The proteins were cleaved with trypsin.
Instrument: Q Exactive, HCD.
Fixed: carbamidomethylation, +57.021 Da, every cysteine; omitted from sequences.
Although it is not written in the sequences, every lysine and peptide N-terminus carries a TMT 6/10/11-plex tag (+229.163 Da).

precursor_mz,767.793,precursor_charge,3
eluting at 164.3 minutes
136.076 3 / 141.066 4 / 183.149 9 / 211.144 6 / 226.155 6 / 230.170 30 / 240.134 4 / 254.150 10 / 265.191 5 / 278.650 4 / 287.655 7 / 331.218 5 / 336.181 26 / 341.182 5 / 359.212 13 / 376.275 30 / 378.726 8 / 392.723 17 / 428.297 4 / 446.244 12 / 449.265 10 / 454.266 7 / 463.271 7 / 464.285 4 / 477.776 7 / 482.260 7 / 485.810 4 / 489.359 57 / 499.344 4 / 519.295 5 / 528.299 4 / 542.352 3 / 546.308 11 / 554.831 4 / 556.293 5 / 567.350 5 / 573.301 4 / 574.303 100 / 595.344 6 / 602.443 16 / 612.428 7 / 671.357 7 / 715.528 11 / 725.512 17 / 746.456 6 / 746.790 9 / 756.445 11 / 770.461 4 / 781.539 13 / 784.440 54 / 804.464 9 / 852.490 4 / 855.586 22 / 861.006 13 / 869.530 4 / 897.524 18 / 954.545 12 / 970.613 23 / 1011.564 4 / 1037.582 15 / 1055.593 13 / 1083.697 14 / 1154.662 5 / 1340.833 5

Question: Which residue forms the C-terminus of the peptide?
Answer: Lysine [K].

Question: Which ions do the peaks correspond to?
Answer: 376.275 y1 +K, 489.359 y2 +L, 602.443 y3 +L, 715.528 y4 +L, 359.212 b1 +E, 446.244 b2 +S, 574.303 b3 +Q, 671.357 b4 +P, 784.440 b5 +L, 897.524 b6 +L, 954.545 b7 +G, 1055.593 b8 +T, 1154.662 b9 +V, 855.586 y6-64, 970.613 y7-64, 1083.697 y8-64, 1340.833 y11-64, 556.293 b3-18, 1037.582 b8-18, 331.218 a1, 546.308 a3, 756.445 a5, 869.530 a6, 746.456 p-64^3, 183.149 PL-28 internal, 211.144 PL internal, 230.170 whole tag, 746.790 p-64^3 13C

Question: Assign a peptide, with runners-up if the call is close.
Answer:
1) ESQPLLGTVIDGM[+15.9949]LLLK (confidence 90%)

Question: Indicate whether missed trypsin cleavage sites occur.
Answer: No site was missed.

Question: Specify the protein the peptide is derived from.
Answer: Liver carboxylesterase 1 (CES1, P23141), residues 314 to 330.